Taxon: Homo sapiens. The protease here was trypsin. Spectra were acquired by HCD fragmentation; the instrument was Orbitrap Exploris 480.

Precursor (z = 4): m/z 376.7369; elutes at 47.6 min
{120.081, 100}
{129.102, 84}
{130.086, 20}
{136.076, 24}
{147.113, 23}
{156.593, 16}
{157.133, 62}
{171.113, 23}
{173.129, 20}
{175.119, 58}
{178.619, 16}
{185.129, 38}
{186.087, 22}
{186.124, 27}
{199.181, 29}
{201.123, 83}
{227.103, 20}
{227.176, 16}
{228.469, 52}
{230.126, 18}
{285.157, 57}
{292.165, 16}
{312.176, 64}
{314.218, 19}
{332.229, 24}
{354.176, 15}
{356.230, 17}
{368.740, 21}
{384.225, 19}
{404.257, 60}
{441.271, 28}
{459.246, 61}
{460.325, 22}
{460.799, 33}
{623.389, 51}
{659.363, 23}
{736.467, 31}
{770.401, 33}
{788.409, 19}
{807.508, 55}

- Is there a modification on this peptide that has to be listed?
  No, none.

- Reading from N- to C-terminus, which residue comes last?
  K (lysine).

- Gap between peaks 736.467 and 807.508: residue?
  They sit 71.041 apart, and that matches alanine (A) (residue mass 71.037).

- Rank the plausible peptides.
  1) VANVSLLALYKGKK (99%)

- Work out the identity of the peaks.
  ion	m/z
y1-18	129.102
y1-17	130.086
imm(Y)	136.076
y1	147.113
b2	171.113
b3	285.157
y3-18	314.218
y3	332.229
a4	356.230
y6^2	368.740
b4	384.225
y7^2	404.257
y4	460.325
y8^2	460.799
y5	623.389
y6	736.467
y7	807.508

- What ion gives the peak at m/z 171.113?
  m/z: 171.113 | Ion: b2 | Description: the first 2 residues (VA), charge 1+

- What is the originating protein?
  Small ribosomal subunit protein uS12 (RPS23, P62266), residues 125 to 138.

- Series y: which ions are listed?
  y1, y3, y4, y5, y6, y7 and y8.